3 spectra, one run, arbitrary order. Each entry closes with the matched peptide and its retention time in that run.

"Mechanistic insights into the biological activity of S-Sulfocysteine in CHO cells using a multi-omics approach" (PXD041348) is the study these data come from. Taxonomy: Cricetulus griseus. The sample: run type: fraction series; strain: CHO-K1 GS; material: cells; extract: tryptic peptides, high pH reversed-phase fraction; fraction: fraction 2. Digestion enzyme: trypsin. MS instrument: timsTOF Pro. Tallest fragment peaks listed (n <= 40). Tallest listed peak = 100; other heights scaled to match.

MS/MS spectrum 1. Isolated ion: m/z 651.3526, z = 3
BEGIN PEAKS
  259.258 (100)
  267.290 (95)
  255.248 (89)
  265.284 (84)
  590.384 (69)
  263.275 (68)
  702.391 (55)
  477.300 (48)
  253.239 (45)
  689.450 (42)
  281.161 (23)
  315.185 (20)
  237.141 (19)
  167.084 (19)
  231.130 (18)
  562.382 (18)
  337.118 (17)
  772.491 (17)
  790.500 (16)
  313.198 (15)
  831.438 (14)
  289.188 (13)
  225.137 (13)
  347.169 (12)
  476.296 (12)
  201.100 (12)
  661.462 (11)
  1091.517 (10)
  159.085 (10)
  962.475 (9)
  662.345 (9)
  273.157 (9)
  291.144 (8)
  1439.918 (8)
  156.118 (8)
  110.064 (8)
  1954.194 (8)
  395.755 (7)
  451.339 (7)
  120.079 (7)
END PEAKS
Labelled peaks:
| m/z | ion |
|---|---|
| 702.391 | y6 |
| 831.438 | y7 +E |
| 962.475 | y8 +M |
| 1091.517 | y9 +E |
| 477.300 | b2 +[+304.2071]-TA |
| 590.384 | b3 +L |
| 689.450 | b4 +V |
| 790.500 | b5 +T |
| 772.491 | b5-H2O |
| 661.462 | a4 |
Assignment: [+304.2071]-TALVTAEMEGTQQLR
ID confidence: 0.99
Lower-ranked matches: none
RT: 111.5 min

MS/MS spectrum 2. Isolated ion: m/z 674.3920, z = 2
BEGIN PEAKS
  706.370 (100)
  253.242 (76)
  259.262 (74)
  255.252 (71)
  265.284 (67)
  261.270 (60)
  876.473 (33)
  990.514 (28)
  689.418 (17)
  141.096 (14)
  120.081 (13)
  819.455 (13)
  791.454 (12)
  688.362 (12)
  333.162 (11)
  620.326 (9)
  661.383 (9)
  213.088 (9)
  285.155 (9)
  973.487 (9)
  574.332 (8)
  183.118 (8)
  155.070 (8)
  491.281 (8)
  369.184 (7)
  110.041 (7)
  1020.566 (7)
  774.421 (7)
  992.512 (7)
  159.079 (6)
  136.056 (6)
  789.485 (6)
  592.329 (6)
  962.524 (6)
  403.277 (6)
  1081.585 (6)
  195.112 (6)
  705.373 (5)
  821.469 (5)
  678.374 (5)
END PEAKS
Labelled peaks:
| m/z | ion |
|---|---|
| 491.281 | b2 +[+304.2071]-AD |
| 592.329 | b3 +T |
| 706.370 | b4 +N |
| 819.455 | b5 +L |
| 876.473 | b6 +G |
| 990.514 | b7 +N |
| 688.362 | b4-H2O |
| 973.487 | b7-NH3 |
| 678.374 | a4 |
| 791.454 | a5 |
| 962.524 | a7 |
| 285.155 | internal NLG |
Assignment: [+304.2071]-ADTNLGNILL
ID confidence: 0.99
Lower-ranked matches: none
RT: 148.3 min

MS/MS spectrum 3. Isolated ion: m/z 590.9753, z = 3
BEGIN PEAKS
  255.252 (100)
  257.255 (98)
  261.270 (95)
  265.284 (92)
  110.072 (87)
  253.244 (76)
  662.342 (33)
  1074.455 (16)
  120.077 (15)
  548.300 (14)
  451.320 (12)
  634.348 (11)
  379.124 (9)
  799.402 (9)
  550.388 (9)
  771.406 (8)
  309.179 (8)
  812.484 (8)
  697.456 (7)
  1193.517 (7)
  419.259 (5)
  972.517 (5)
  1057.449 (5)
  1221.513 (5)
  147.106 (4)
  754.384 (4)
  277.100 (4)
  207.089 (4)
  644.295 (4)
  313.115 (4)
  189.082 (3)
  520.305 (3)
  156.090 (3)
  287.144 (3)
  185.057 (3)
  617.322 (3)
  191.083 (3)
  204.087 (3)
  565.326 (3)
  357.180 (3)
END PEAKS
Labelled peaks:
| m/z | ion |
|---|---|
| 451.320 | y1 +K[+304.2071] |
| 550.388 | y2 +V |
| 697.456 | y3 +F |
| 812.484 | y4 +D |
| 972.517 | y5 +C[+57.0215] |
| 419.259 | b1 +[+304.2071]-N |
| 548.300 | b2 +E |
| 662.342 | b3 +N |
| 799.402 | b4 +H |
| 1074.455 | b6 +C[+57.0215]D |
| 520.305 | a2 |
| 634.348 | a3 |
| 771.406 | a4 |
| 110.072 | imm(H) |
Assignment: [+304.2071]-NENHC[+57.0215]DFVK[+304.2071]
ID confidence: 0.99
Lower-ranked matches: none
RT: 59.6 min